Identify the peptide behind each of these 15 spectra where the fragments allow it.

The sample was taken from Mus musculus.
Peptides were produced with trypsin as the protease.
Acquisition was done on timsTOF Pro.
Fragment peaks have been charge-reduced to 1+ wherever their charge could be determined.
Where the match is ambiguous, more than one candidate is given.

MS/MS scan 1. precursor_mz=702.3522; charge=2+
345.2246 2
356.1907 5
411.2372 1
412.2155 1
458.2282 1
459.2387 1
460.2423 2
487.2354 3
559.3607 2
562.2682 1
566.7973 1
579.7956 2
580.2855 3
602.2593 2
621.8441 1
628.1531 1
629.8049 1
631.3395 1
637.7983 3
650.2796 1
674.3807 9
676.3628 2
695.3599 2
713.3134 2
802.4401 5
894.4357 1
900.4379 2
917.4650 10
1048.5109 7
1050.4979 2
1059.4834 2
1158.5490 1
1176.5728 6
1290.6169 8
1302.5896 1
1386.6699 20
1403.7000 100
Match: LNQMDQDK(hib)VAR (90%)
Mods: hydroxyisobutyrylation on K8
Elemental formula: C57H98N18O21S
Precursor error: +1.7 ppm
Protein: DNA replication licensing factor MCM2 (Mcm2, P97310)
Measured neutral mass: 1402.690 Da
Residues whose order the peaks leave open: A10-R11
What each peak is: 345.2246 y3+ | 356.1907 b3+ | 458.2282 internal-QDK(hib) | 459.2387 y7++ | 487.2354 b4+ | 559.3607 y4+ | 580.2855 y9-NH3++ | 602.2593 b5+ | 674.3807 y5+ | 802.4401 y6+ | 900.4379 y7-NH3+ | 917.4650 y7+ | 1048.5109 y8+ | 1059.4834 b8+ | 1158.5490 b9+ | 1176.5728 y9+ | 1290.6169 y10+ | 1403.7000 precursor+

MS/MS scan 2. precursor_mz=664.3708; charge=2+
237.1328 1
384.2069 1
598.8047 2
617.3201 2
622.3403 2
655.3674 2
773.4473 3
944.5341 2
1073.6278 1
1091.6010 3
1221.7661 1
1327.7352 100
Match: HVFK(hib)LGLQDGK (35%)
Measured neutral mass: 1326.727 Da
What each peak is: 237.1328 b2+ | 617.3201 y6+ | 655.3674 precursor-H2O++ | 944.5341 y8+ | 1091.6010 y9+ | 1327.7352 precursor+

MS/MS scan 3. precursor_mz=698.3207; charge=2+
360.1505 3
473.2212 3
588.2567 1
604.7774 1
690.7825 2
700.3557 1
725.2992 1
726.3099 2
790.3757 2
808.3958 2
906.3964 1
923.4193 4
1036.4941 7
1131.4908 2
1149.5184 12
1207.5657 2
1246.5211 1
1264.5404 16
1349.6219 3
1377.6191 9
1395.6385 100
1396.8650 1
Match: TSGNPK(hib)HDPEDL (85%)
Mods: hydroxyisobutyrylation on K6
Elemental formula: C58H90N16O24
Precursor error: -3.3 ppm
Protein: Protein canopy homolog 4 (Cnpy4, Q8BQ47)
Measured neutral mass: 1394.627 Da
Residues whose order the peaks leave open: T1-S2, G3-N4, P5-K6, P9-E10
What each peak is: 360.1505 b4+ | 473.2212 y4+ | 588.2567 y5+ | 725.2992 y6+ | 790.3757 b7-H2O+ | 808.3958 b7+ | 906.3964 b8-NH3+ | 923.4193 b8+ | 1036.4941 y8+ | 1131.4908 b10-H2O+ | 1149.5184 b10+ | 1207.5657 y10+ | 1246.5211 b11-H2O+ | 1264.5404 b11+ | 1395.6385 precursor+

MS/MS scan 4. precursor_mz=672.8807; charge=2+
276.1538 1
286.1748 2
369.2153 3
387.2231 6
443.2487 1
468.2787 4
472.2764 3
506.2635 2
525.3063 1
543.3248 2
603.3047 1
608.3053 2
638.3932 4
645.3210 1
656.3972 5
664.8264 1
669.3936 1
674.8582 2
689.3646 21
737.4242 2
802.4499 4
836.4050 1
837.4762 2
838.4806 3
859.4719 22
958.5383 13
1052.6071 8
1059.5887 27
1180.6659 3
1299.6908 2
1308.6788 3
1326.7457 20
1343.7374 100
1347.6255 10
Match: AK(hib)TVGLPTAMAAK (40%)
Measured neutral mass: 1343.747 Da
What each peak is: 286.1748 b2+ | 369.2153 b3-H2O+ | 387.2231 b3+ | 468.2787 b4-H2O+ | 472.2764 internal-K(hib)TVG | 525.3063 b5-H2O+ | 638.3932 b6-H2O+ | 656.3972 b6+ | 689.3646 y7+ | 802.4499 y8+ | 837.4762 b8-NH3+ | 859.4719 y9+ | 958.5383 y10+ | 1059.5887 y11+

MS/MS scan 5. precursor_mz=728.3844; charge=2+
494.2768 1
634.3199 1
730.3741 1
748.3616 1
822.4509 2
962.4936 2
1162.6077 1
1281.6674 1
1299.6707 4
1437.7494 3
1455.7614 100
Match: GVHTVK(hib)NPENFK (40%)
Measured neutral mass: 1454.754 Da
What each peak is: 494.2768 b5+ | 634.3199 y5+ | 748.3616 y6+ | 822.4509 b7+ | 962.4936 y7+ | 1281.6674 y10-H2O+ | 1299.6707 y10+ | 1455.7614 precursor+

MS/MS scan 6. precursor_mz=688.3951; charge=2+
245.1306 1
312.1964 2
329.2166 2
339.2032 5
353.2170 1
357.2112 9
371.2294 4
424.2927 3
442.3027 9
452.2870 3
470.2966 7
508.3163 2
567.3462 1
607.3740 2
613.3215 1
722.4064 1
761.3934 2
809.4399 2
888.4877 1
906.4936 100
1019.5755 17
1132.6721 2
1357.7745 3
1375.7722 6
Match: GVSLLPSDVK(hib)FK (90%)
Mods: hydroxyisobutyrylation on K10
Elemental formula: C64H106N14O19
Precursor error: -0.2 ppm
Protein: Putative helicase MOV-10 (Mov10, P23249)
Measured neutral mass: 1374.776 Da
Residues whose order the peaks leave open: G1-S3, K10-K12
What each peak is: 329.2166 a4+ | 339.2032 b4-H2O+ | 357.2112 b4+ | 442.3027 a5+ | 452.2870 b5-H2O+ | 470.2966 b5+ | 508.3163 y3+ | 567.3462 b6+ | 607.3740 y4+ | 613.3215 internal-PSDVK(hib) | 722.4064 y5+ | 809.4399 y6+ | 888.4877 y7-H2O+ | 906.4936 y7+ | 1019.5755 y8+ | 1132.6721 y9+ | 1375.7722 precursor+

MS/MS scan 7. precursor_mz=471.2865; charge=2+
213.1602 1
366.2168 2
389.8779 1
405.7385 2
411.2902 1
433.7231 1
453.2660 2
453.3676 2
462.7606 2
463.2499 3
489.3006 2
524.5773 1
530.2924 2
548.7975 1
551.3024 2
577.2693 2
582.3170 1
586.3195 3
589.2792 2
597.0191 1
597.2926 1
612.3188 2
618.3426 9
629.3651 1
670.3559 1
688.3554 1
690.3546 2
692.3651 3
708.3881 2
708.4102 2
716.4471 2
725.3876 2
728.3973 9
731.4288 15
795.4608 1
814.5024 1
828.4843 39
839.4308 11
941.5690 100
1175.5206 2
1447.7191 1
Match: LPLEQK(hib)K (80%) / LPLEQKK(hib) (10%)
The peaks do not settle the modification site.
Protein: Ras GTPase-activating-like protein IQGAP2 (Iqgap2, Q3UQ44)
Measured neutral mass: 940.558 Da
What each peak is (first sequence): 366.2168 y5++ | 405.7385 y6-H2O++ | 453.2660 b4+ | 489.3006 y3+ | 618.3426 y4+ | 731.4288 y5+ | 795.4608 b6+ | 828.4843 y6+

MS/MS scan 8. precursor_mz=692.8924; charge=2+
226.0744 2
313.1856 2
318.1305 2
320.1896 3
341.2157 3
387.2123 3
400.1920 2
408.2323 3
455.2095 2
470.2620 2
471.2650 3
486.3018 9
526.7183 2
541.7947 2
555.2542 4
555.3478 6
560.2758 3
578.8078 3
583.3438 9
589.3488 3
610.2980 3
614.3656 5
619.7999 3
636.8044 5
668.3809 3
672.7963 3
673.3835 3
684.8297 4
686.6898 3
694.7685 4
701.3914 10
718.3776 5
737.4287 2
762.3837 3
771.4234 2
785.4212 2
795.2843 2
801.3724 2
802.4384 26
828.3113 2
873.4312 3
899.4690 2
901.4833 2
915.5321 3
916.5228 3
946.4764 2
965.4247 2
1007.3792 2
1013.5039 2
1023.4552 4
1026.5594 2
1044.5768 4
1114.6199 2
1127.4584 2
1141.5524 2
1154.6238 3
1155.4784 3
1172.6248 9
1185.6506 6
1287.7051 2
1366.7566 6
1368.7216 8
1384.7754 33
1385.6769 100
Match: VLQEITSQPK(hib)R (90%)
Mods: hydroxyisobutyrylation on K10
Elemental formula: C60H105N17O20
Precursor error: -1.4 ppm
Protein: Cullin-associated NEDD8-dissociated protein 1 (Cand1, Q6ZQ38)
Measured neutral mass: 1383.770 Da
Residues whose order the peaks leave open: V1-L2, P9-R11
What each peak is: 341.2157 b3+ | 470.2620 b4+ | 486.3018 y3+ | 555.3478 a5+ | 583.3438 b5+ | 614.3656 y4+ | 701.3914 y5+ | 771.4234 b7+ | 785.4212 y6-NH3+ | 802.4384 y6+ | 899.4690 b8+ | 915.5321 y7+ | 1026.5594 y8-H2O+ | 1044.5768 y8+ | 1154.6238 y9-H2O+ | 1172.6248 y9+ | 1384.7754 precursor+

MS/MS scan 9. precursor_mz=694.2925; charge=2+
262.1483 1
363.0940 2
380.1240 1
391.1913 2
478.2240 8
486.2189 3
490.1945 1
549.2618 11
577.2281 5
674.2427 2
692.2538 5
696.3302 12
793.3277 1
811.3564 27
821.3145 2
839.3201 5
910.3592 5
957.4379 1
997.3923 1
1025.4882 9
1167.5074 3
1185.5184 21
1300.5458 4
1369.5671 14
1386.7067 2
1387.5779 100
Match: SDC(cam)K(hib)DFASESR (90%)
Mods: carbamidomethylation on C3 and hydroxyisobutyrylation on K4
Elemental formula: C55H86N16O24S
Precursor error: -1.2 ppm
Protein: Heat shock protein 75 kDa, mitochondrial (Trap1, Q9CQN1)
Measured neutral mass: 1386.570 Da
Residues whose order the peaks leave open: S10-R11
What each peak is: 262.1483 y2+ | 363.0940 b3+ | 391.1913 y3+ | 478.2240 y4+ | 490.1945 b8-H2O++ | 549.2618 y5+ | 577.2281 b4+ | 674.2427 b5-H2O+ | 692.2538 b5+ | 696.3302 y6+ | 811.3564 y7+ | 821.3145 b6-H2O+ | 839.3201 b6+ | 910.3592 b7+ | 997.3923 b8+ | 1025.4882 y8+ | 1167.5074 y9-H2O+ | 1185.5184 y9+ | 1300.5458 y10+ | 1387.5779 precursor+

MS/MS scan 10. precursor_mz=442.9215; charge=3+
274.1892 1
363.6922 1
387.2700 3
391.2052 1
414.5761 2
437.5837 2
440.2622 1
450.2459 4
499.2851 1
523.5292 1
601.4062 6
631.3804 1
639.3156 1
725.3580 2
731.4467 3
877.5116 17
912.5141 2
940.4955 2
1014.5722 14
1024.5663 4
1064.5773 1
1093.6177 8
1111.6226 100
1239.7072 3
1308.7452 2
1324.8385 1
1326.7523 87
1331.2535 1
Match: SKPHFEK(hib)LVR (90%)
Mods: hydroxyisobutyrylation on K7
Elemental formula: C61H99N17O16
Precursor error: -2.2 ppm
Protein: Kynurenine--oxoglutarate transaminase 3 (Kyat3, Q71RI9)
Measured neutral mass: 1325.743 Da
Residues whose order the peaks leave open: F5-E6, V9-R10
What each peak is: 274.1892 y2+ | 387.2700 y3+ | 450.2459 b4+ | 499.2851 y7-NH3++ | 601.4062 y4+ | 725.3580 internal-PHFEK(hib) | 877.5116 y6+ | 940.4955 b7+ | 1014.5722 y7+ | 1093.6177 y8-H2O+ | 1111.6226 y8+ | 1239.7072 y9+ | 1326.7523 precursor+

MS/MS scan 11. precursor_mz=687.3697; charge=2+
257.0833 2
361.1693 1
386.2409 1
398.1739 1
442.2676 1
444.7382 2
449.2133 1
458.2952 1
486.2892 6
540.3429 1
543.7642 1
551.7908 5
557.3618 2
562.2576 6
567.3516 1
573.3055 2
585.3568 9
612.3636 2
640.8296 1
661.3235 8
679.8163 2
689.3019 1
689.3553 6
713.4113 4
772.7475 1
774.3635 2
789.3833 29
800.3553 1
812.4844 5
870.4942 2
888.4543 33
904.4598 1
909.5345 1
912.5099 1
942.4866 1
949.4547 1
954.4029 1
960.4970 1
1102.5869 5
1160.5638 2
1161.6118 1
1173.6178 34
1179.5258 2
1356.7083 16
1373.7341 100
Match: TVAK(hib)VQVNSEGR (90%)
Mods: hydroxyisobutyrylation on K4
Elemental formula: C57H100N18O21
Precursor error: -4.5 ppm
Protein: Pyridine nucleotide-disulfide oxidoreductase domain-containing protein 2 (Pyroxd2, Q3U4I7)
Measured neutral mass: 1372.725 Da
Residues whose order the peaks leave open: T1-V2, N8-R12
What each peak is: 442.2676 internal-K(hib)VQ | 458.2952 a4+ | 486.2892 b4+ | 551.7908 y9++ | 557.3618 a5+ | 562.2576 y5+ | 567.3516 b5-H2O+ | 585.3568 b5+ | 661.3235 y6+ | 713.4113 b6+ | 789.3833 y7+ | 812.4844 b7+ | 888.4543 y8+ | 1102.5869 y9+ | 1173.6178 y10+ | 1373.7341 precursor+

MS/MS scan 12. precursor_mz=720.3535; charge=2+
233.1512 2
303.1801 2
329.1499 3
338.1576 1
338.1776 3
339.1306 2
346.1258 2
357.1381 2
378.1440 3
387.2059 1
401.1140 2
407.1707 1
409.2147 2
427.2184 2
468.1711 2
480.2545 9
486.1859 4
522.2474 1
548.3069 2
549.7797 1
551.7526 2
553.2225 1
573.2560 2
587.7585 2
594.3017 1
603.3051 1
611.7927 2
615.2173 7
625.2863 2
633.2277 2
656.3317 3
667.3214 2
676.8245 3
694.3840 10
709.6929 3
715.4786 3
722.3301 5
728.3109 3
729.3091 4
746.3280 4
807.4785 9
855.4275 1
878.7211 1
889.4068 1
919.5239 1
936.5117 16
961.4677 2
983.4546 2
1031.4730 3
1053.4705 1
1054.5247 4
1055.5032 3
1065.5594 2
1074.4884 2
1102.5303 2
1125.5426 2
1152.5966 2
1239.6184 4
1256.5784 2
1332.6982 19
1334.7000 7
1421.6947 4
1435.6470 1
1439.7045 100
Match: EASSEELK(hib)AAYR (90%)
Mods: hydroxyisobutyrylation on K8
Elemental formula: C61H98N16O24
Precursor error: -1.1 ppm
Protein: DnaJ homolog subfamily C member 11 (Dnajc11, Q5U458)
Measured neutral mass: 1438.692 Da
Residues whose order the peaks leave open: E1-A2, Y11-R12
What each peak is: 338.1776 y2+ | 346.1258 internal-SEE | 357.1381 b4-H2O+ | 409.2147 y3+ | 480.2545 y4+ | 486.1859 b5-H2O+ | 611.7927 y10-NH3++ | 615.2173 b6-H2O+ | 633.2277 b6+ | 694.3840 y5+ | 728.3109 b7-H2O+ | 746.3280 b7+ | 807.4785 y6+ | 936.5117 y7+ | 1031.4730 b9+ | 1065.5594 y8+ | 1102.5303 b10+ | 1152.5966 y9+ | 1239.6184 y10+ | 1439.7045 precursor+

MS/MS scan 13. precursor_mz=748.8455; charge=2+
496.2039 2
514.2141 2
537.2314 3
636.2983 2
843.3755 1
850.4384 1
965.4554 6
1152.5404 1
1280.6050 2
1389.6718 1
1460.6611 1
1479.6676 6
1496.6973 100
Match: ESESVDK(hib)VM(ox)DQK (40%)
Measured neutral mass: 1495.676 Da
What each peak is: 514.2141 b5-H2O+ | 537.2314 y4+ | 636.2983 y5+ | 843.3755 b7-H2O+ | 850.4384 y6+ | 965.4554 y7+ | 1280.6050 y10+

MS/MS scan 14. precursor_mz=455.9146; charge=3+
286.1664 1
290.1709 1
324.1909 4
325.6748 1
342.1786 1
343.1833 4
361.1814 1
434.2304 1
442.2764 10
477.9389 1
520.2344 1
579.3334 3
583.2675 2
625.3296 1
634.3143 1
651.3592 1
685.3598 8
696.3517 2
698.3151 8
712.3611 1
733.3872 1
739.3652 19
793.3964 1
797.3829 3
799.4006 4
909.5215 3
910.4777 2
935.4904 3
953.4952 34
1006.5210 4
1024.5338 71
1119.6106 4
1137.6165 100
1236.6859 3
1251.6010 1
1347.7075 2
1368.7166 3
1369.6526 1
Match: EVLAK(hib)C(cam)HPLGR (90%)
Mods: hydroxyisobutyrylation on K5 and carbamidomethylation on C6
Elemental formula: C59H100N18O17S
Precursor error: -1.1 ppm
Protein: V-type proton ATPase subunit d 2 (Atp6v0d2, Q80SY3)
Measured neutral mass: 1364.722 Da
Residues whose order the peaks leave open: P8-R11
What each peak is: 290.1709 y5++ | 324.1909 b3-H2O+ | 442.2764 y4+ | 579.3334 y5+ | 583.2675 internal-AK(hib)C(cam)H | 739.3652 y6+ | 953.4952 y7+ | 1024.5338 y8+ | 1137.6165 y9+ | 1236.6859 y10+

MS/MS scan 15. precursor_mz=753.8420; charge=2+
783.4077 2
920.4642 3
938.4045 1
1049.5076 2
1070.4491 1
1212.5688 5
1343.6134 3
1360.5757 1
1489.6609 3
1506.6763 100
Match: YMYEHK(hib)MYQK (40%)
Measured neutral mass: 1505.669 Da
What each peak is: 783.4077 y5+ | 920.4642 y6+ | 938.4045 b6+ | 1049.5076 y7+ | 1212.5688 y8+ | 1343.6134 y9+ | 1360.5757 b9+ | 1506.6763 precursor+